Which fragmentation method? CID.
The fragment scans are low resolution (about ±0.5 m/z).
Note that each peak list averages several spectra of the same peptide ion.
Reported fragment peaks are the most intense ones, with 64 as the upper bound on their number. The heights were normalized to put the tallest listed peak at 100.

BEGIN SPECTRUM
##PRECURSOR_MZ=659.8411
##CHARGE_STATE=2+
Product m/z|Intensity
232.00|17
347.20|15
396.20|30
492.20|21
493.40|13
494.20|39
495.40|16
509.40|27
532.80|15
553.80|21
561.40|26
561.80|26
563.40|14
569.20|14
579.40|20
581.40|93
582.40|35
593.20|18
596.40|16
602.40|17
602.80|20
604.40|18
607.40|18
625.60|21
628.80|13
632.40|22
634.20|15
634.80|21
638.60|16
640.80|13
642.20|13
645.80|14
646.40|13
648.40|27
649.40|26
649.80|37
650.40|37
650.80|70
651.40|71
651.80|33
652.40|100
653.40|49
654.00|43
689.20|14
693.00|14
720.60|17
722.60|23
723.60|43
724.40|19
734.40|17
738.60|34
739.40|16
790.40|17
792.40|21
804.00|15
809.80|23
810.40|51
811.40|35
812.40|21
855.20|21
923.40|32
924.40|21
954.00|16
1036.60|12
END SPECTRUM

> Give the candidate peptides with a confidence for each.
NPALLSAASFDGR (0.99)

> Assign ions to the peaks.
| m/z | ion |
|---|---|
| 347.20 | y3 |
| 396.20 | b4 |
| 494.20 | y4 |
| 495.40 | y4 isotope |
| 509.40 | b5 |
| 563.40 | y5-H2O |
| 579.40 | b6-NH3 |
| 581.40 | y5 |
| 582.40 | y5 isotope |
| 596.40 | b6 |
| 650.80 | p-H2O 2+ |
| 652.40 | y6 |
| 653.40 | y6 isotope |
| 723.60 | y7 |
| 724.40 | y7 isotope |
| 738.60 | b8 |
| 739.40 | b8 isotope |
| 792.40 | y8-H2O |
| 810.40 | y8 |
| 923.40 | y9 |
| 924.40 | y9 isotope |
| 1036.60 | y10 |

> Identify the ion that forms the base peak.
m/z 652.40 represents y6, namely the last 6 residues (ASFDGR), charge 1+.

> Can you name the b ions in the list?
b4, b5, b6 and b8.

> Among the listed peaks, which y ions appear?
y3, y4, y5, y6, y7, y8, y9 and y10.